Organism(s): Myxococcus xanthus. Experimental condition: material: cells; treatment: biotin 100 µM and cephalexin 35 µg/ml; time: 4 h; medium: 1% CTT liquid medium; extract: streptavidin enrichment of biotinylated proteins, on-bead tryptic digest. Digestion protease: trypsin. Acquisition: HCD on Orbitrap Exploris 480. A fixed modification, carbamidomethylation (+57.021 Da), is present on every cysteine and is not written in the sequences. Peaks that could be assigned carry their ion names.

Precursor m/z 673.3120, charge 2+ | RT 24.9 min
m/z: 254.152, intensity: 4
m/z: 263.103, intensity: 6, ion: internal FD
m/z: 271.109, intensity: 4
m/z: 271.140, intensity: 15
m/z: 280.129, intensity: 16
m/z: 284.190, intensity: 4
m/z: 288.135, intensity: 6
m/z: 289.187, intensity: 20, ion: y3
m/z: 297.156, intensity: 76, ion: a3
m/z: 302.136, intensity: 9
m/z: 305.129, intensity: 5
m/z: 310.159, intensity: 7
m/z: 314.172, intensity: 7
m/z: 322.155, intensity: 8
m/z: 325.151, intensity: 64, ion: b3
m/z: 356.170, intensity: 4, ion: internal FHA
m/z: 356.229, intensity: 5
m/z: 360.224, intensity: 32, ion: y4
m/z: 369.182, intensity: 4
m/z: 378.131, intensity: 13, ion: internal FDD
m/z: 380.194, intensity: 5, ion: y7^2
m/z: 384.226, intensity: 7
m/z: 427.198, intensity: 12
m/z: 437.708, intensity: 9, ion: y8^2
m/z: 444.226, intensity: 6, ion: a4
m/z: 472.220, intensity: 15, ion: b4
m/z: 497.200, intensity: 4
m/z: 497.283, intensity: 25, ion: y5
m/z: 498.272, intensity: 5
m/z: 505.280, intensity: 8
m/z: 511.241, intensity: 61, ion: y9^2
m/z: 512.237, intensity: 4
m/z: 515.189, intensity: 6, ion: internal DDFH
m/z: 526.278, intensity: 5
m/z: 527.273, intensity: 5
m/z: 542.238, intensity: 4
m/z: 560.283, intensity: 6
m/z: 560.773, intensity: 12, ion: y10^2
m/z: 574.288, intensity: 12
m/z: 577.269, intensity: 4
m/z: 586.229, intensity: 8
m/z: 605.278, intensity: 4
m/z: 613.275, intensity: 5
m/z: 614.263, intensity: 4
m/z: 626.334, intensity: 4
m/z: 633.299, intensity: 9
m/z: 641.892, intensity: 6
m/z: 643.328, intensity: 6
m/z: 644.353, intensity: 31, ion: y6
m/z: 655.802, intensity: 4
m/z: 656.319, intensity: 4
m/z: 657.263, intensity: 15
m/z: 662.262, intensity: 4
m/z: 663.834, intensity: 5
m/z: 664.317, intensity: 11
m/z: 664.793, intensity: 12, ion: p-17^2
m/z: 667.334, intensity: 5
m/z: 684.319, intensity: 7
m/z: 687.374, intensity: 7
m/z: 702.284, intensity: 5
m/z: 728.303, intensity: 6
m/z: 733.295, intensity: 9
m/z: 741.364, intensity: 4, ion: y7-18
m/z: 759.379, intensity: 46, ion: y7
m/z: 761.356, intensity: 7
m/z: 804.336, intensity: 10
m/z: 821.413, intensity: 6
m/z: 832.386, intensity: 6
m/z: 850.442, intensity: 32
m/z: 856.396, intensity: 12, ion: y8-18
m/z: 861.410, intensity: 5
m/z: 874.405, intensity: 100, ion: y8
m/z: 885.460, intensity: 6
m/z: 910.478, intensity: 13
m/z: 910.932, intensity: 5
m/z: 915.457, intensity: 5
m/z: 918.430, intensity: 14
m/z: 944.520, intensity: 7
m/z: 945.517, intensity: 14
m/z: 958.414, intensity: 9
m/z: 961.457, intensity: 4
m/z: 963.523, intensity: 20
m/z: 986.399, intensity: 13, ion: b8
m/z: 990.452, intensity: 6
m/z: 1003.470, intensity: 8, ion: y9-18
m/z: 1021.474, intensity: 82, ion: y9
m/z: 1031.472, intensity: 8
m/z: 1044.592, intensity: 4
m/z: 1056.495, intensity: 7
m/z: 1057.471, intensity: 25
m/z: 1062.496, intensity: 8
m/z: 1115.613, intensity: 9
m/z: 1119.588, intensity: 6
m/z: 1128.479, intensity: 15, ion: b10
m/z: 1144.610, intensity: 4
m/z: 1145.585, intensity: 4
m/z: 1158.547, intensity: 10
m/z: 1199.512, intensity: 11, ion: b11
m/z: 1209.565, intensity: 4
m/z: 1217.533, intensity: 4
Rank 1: [Gln->pyro-Glu]-QNVFDDFHAAAK
Estimated probability: 99%
Close rivals: none
Modified residues: cyclisation to pyroglutamate on the N-terminus
Intensity explained: 55%
Backbone bonds with an ion: 10 of 11
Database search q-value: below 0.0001
Organism: Myxococcus xanthus
Precursor neutral mass: 1344.609 Da
Looks chimeric with: GVNIIYLPNSTR (2+, m/z 673.87): b3 271.140, b4 384.226, y6 687.374, y7 850.442, y8 963.523